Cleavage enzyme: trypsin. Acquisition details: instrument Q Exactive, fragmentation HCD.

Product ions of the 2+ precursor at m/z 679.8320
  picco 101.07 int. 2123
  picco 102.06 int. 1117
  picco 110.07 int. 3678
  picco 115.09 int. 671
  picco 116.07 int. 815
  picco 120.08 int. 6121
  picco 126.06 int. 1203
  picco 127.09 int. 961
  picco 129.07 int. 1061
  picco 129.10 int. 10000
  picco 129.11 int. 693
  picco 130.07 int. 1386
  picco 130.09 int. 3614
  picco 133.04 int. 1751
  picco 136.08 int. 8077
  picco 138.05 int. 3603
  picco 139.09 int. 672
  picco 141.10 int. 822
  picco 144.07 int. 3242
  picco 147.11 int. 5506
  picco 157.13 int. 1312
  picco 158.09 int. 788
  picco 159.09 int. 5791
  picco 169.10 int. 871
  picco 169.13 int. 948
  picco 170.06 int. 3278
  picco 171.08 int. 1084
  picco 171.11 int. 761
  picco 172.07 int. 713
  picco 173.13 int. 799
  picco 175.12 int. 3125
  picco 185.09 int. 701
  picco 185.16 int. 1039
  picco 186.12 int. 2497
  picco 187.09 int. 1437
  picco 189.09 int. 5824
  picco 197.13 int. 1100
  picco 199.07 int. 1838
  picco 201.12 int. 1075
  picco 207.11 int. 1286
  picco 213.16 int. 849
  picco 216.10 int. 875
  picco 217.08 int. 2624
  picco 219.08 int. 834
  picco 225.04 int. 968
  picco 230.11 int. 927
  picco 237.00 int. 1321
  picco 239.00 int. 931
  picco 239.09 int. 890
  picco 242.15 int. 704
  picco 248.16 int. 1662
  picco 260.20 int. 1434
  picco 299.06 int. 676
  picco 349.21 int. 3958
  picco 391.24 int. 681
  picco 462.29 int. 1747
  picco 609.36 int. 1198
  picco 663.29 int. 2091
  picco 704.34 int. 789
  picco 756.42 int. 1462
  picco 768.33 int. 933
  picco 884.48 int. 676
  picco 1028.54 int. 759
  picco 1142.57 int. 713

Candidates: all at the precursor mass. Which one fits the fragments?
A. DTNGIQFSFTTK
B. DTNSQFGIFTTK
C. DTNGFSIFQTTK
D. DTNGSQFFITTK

D
Matched b and y ions: 6 for A, 7 for B, 6 for C and 10 for D.

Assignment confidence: 0.99
Annotation: 101.07 is imm Q | 120.08 is imm F | 129.10 is y1-H2O | 130.09 is y1-NH3 | 147.11 is y1 | 189.09 is a2 | 199.07 is b2-H2O | 217.08 is b2 | 248.16 is y2 | 349.21 is y3 | 462.29 is y4 | 609.36 is y5 | 756.42 is y6 | 884.48 is y7 | 1028.54 is y9 | 1142.57 is y10